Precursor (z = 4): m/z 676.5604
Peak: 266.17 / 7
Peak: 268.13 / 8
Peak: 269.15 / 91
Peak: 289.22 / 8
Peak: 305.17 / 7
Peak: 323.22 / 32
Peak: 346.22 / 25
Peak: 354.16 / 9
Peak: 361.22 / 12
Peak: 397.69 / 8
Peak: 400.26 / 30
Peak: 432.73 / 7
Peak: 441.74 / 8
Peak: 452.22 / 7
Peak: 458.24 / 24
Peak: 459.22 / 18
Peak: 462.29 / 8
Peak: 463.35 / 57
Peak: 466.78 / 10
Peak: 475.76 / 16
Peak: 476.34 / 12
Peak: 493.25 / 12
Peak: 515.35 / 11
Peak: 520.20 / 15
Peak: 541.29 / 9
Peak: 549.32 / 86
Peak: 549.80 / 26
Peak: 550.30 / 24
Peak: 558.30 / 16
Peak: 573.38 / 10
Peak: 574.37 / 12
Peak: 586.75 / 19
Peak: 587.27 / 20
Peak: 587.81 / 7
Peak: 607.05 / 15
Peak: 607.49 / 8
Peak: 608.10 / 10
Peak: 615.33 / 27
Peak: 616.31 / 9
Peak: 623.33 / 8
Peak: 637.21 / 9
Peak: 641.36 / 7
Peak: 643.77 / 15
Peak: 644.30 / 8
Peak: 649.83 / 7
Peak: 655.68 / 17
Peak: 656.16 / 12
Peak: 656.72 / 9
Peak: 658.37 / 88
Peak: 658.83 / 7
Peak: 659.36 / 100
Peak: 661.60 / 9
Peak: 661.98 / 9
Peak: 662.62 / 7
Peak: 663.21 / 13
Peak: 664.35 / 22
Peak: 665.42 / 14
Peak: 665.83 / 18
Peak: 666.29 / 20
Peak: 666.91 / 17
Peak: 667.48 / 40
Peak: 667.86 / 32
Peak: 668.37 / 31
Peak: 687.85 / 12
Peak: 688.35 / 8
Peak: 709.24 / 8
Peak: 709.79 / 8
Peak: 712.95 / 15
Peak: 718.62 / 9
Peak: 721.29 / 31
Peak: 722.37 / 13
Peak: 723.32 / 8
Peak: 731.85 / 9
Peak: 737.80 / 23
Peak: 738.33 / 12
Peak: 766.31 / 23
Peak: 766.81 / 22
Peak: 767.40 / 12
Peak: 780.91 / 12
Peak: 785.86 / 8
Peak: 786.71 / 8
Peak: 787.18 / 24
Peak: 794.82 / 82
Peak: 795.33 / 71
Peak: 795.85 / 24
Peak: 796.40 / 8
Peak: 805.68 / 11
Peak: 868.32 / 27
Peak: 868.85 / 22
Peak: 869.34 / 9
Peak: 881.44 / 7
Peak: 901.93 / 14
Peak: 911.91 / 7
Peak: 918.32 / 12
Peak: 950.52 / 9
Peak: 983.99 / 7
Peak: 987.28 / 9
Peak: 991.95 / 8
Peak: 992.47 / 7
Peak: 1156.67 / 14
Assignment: [iTRAQ8plex]-GGGFGGGSSFGGGSGFSGGGFGGGGFGGGR (99%)
PTMs: an iTRAQ 8-plex tag on the N-terminus; Formula: C110[13C]7H163N36[15N]O38; Calculated mass: 2702.2165 Da; Error: -1.5 ppm; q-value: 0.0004; Protein match: Keratin, type II cytoskeletal 2 epidermal (KRT2, P35908); Protein positions: 93-122; Protein's organism: Homo sapiens; Observed mass: 2702.212 Da; Order not shown by the fragments: G1-G3, G7-S8, S9-F10, G13-S14, G15-G19, G20-F21, G28-R30
Assignments: 289.22 [y3]; 346.22 [y4]; 463.35 [y11^2]; 476.34 [b3]; 493.25 [y5]; 607.49 [y7]; 623.33 [b4]; 664.35 [y8]; 665.83 [y16^2]; 721.29 [y9]; 722.37 [y9 iso1]; 737.80 [y18^2]; 785.86 [y20-H2O^2]; 794.82 [y20^2]; 868.32 [y10 or y21^2]; 881.44 [b8]; 911.91 [y22^2]; 950.52 [b9-H2O]; 983.99 [y24^2]; 991.95 [b21^2]

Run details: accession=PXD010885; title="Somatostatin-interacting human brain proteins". The sample was prepared from Homo sapiens. Sample details: material: brain frontal lobe extract; clinical group: non-dementia postmortem; extract: streptavidin affinity capture eluate with biotinylated somatostatin peptide baits; mixed baits: SST28, SST14, SST14Δ7–10 control. The peptides come from proteins digested with trypsin. Instrument and fragmentation method: Orbitrap Fusion ETD, CID. Expect fragment mass errors of up to 0.5 m/z.